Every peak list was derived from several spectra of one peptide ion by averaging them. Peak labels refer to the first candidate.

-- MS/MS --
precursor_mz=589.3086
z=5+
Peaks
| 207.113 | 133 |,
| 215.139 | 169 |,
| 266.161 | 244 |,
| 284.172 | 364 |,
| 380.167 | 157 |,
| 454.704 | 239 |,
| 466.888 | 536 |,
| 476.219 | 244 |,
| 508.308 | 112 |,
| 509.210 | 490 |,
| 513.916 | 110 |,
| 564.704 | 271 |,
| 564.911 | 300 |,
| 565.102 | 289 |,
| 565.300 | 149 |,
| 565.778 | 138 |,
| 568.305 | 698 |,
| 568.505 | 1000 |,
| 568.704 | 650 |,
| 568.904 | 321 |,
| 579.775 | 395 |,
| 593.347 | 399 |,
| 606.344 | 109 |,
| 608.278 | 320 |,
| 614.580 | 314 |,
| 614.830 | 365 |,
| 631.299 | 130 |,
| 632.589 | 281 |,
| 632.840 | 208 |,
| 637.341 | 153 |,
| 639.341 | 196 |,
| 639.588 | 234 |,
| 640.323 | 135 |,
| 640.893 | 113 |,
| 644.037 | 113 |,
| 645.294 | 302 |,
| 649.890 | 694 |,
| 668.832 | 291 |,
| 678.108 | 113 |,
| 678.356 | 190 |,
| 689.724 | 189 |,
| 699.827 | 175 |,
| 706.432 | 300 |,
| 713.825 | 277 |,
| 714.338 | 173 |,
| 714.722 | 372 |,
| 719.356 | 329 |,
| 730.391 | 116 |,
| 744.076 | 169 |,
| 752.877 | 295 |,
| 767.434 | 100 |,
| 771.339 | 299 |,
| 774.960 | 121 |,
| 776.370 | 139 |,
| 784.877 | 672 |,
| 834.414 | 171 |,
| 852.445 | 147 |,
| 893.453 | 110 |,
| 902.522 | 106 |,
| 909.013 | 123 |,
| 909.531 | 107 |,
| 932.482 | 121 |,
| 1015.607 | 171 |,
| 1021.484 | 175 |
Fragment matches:
380.167 → b4
454.704 → b8++
476.219 → b12+++
509.210 → b5
513.916 → b13+++
579.775 → b10++
608.278 → b6
637.341 → y13-NH3++
645.294 → b11++
713.825 → b12++
714.338 → b12++ M+1
771.339 → b7
1021.484 → b9
Suggested sequence: HGGQEVYHIHMHLLGGRPLGPMLAHKG
Conf.: very likely
Order not fixed by the main ion series: H1-Q4, L14-G27

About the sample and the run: The sample comes from Escherichia coli. Fragmentation mode: HCD.